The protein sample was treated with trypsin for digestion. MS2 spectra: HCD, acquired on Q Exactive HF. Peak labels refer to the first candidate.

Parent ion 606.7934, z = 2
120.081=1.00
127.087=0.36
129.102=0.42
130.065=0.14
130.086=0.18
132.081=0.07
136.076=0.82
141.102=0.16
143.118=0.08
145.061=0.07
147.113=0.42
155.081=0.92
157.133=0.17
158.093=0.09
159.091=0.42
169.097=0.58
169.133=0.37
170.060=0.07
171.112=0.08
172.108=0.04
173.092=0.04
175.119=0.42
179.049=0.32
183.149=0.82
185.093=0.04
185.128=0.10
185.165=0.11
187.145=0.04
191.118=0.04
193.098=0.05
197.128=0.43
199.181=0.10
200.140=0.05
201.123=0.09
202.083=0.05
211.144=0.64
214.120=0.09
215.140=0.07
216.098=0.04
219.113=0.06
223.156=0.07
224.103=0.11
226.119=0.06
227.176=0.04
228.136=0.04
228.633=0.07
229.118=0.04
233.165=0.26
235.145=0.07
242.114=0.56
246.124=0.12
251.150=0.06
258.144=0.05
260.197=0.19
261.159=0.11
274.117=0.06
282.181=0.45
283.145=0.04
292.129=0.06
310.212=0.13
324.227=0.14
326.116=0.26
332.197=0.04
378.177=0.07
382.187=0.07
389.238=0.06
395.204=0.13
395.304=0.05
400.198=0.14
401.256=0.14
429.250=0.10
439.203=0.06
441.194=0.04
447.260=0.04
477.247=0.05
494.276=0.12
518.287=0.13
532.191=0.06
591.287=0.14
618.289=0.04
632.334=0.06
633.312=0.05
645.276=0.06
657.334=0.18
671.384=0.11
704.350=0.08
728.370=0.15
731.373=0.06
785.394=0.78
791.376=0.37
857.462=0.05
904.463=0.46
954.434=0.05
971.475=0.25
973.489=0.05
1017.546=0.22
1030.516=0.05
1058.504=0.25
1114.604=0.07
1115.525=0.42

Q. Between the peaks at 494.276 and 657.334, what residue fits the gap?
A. The observed gap, 163.058, agrees with the residue mass of tyrosine (Y), 163.063.

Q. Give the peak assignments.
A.
b2+: 155.081
immonium Y: 136.076
y7+: 785.394
b3+: 242.114
immonium W: 159.091
y10+: 1115.525
y1+: 175.119
a2+: 127.087
y8+: 971.475
y9+: 1058.504
y5+: 657.334
y6+: 728.370
y3+: 395.204
y4+: 494.276
b3-H2O+: 224.103
y1-NH3+: 158.093
a3+: 214.120
y3-NH3+: 378.177
int(GAY): 292.129
y4-NH3+: 477.247

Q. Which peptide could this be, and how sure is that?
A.
1. PGSWGAYVGYR | high

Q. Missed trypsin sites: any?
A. No.

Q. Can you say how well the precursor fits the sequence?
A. Against the calculated m/z of 606.7935, the error is -0.1 ppm.

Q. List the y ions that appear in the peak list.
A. y1, y3, y4, y5, y6, y7, y8, y9 and y10.

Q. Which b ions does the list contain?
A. b2 and b3.